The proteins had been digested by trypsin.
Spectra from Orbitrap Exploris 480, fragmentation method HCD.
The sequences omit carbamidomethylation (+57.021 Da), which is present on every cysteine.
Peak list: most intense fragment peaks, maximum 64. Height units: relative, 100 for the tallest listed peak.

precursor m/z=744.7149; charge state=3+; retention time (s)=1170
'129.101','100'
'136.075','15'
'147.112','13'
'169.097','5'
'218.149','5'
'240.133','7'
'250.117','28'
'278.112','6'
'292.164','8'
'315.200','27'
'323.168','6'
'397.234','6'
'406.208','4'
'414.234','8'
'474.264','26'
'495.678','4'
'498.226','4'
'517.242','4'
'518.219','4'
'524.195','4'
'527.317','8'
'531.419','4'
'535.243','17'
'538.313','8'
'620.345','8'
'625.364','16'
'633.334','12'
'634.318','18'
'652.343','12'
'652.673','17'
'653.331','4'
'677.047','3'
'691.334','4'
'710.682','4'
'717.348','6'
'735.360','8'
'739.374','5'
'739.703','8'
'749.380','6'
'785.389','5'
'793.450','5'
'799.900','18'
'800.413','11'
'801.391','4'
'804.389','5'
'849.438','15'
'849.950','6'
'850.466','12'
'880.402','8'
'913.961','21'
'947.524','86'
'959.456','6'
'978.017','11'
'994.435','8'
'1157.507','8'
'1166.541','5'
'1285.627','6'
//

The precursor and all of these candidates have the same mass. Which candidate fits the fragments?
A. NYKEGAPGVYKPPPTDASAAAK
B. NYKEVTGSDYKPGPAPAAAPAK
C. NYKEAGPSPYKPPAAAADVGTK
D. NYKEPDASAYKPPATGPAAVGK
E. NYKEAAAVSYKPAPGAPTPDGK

Option B, NYKEVTGSDYKPGPAPAAAPAK.

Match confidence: 0.99
Marked peaks: y1 at 147.112 | y2 at 218.149 | y3 at 315.200 | y7 at 625.364 | y9 at 793.450 | y9(2+) at 397.234 | y10 at 850.466 | y11 at 947.524 | y11(2+) at 474.264 | y12(2+) at 538.313 | y16(2+) at 749.380 | y17(2+) at 799.900 | y18(2+) at 849.438 | y19(2+) at 913.961 | y20(2+) at 978.017 | y20(3+) at 652.343 | b2 at 278.112 | b3 at 406.208 | b4 at 535.243 | b5 at 634.318 | b6 at 735.360 | b9 at 994.435 | b10 at 1157.507 | b11 at 1285.627 | b15(2+) at 804.389 | b19(2+) at 959.456 | y1-H2O at 129.101 | b4-H2O at 517.242 | b4-NH3 at 518.219 | b6-H2O at 717.348 | a2 at 250.117 | internal PA at 169.097 | internal APA at 240.133 | internal YK at 292.164 | internal PGPA at 323.168 | imm. Y at 136.075 | y20(3+)+i at 652.673